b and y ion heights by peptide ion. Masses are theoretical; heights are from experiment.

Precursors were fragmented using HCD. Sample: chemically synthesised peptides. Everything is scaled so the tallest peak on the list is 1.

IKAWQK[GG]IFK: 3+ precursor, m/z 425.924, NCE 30
1034.578=0.140(y7) 963.541=0.120(y6) 869.499=0.110(b6) 777.462=0.210(y5) 649.403=0.450(y4) 627.361=0.100(b5)
581.840=0.720(y8++) 517.793=0.050(y7++) 499.303=0.050(b4) 482.274=0.050(y6++) 435.253=0.060(b6++) 407.265=0.420(y3)
313.223=0.090(b3) 294.181=1.000(y2) 250.155=0.030(b4++) 242.186=0.190(b2) 147.113=0.600(y1)

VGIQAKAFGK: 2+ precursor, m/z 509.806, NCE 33
919.536=0.348(y9) 872.499=0.029(b9) 862.515=0.130(y8) 815.477=0.058(b8) 749.430=0.783(y7) 668.409=0.072(b7)
621.372=1.000(y6) 597.372=0.029(b6) 550.335=0.377(y5) 469.277=0.043(b5) 460.272=0.841(y9++) 431.761=0.420(y8++)
422.240=0.435(y4) 398.240=0.087(b4) 375.219=0.261(y7++) 351.203=0.333(y3) 270.181=0.130(b3) 204.134=0.362(y2)
157.097=0.203(b2) 147.113=0.551(y1)

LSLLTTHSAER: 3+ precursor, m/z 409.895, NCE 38
914.469=0.190(y8) 801.385=0.470(y7) 700.337=0.370(y6) 599.290=0.350(y5) 462.231=0.590(y4) 457.738=0.040(y8++)
401.196=0.110(y7++) 375.199=0.100(y3) 350.672=0.150(y6++) 314.207=0.030(b3) 304.162=0.030(y2) 300.148=0.350(y5++)
201.123=0.510(b2) 175.119=1.000(y1)

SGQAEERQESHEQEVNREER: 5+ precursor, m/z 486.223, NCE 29
771.351=0.030(y12++) 718.997=1.000(y17+++) 706.829=0.160(y11++) 695.318=0.480(y16+++) 663.313=0.220(y10++) 652.304=0.340(y15+++)
609.289=0.100(y14+++) 594.784=0.700(y9++) 557.256=0.040(y13+++) 530.263=0.410(y8++) 471.555=0.460(y11+++) 466.233=0.100(y7++)
442.545=0.220(y10+++) 433.204=0.020(y3) 401.712=0.170(y6++) 352.178=0.040(y5++) 344.156=0.030(b4) 304.162=0.200(y2)
273.119=0.140(b3) 175.119=0.120(y1) 145.061=0.510(b2)

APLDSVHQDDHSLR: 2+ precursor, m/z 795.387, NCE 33
1421.677=0.170(y12) 1415.655=0.020(b13) 1308.593=0.260(y11) 1302.571=0.020(b12) 1215.539=0.040(b11) 1193.566=0.230(y10)
1106.534=0.180(y9) 1078.480=0.180(b10) 1007.465=1.000(y8) 963.453=0.070(b9) 870.406=0.520(y7) 848.426=0.080(b8)
759.868=0.590(y13++) 742.348=0.300(y6) 720.367=0.150(b7) 711.342=0.160(y12++) 654.800=0.280(y11++) 651.789=0.020(b12++)
627.321=0.340(y5) 608.273=0.010(b11++) 597.286=0.270(y10++) 583.309=0.090(b6) 553.771=0.050(y9++) 512.294=0.930(y4)
504.236=0.360(y8++) 484.240=0.100(b5) 397.208=0.240(b4) 375.235=0.130(y3) 288.203=0.060(y2) 282.181=0.070(b3)
175.119=0.220(y1) 169.097=0.290(b2)

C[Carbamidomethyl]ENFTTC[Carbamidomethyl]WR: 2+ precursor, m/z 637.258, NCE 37
1113.478=0.140(y8) 984.436=0.970(y7) 870.393=0.690(y6) 723.324=1.000(y5) 622.277=0.750(y4) 521.229=0.290(y3)
404.123=0.480(b3) 361.198=0.330(y2) 290.081=0.500(b2) 175.119=0.890(y1)

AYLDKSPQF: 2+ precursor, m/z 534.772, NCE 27
997.499=0.020(y8) 903.457=0.180(b8) 834.436=1.000(y7) 775.398=0.050(b7) 721.352=0.570(y6) 678.346=0.110(b6)
606.325=0.110(y5) 591.314=0.040(b5) 499.253=0.040(y8++) 478.230=0.130(y4) 463.219=0.040(b4) 452.232=0.040(b8++)
417.721=0.070(y7++) 391.198=0.410(y3) 348.192=0.070(b3) 294.145=0.040(y2) 235.108=0.730(b2) 166.086=0.310(y1)

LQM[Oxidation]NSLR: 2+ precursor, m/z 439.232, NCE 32
764.372=0.274(y6) 636.313=1.000(y5) 489.278=0.524(y4) 382.690=0.131(y6++) 375.235=0.167(y3) 288.203=0.155(y2)
242.150=0.322(b2) 175.119=0.262(y1)

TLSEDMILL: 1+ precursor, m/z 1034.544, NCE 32
903.449=0.059(b8) 790.365=0.490(b7) 677.281=1.000(b6) 431.214=0.157(b4) 302.171=0.274(b3) 245.186=0.216(y2)
215.139=0.726(b2)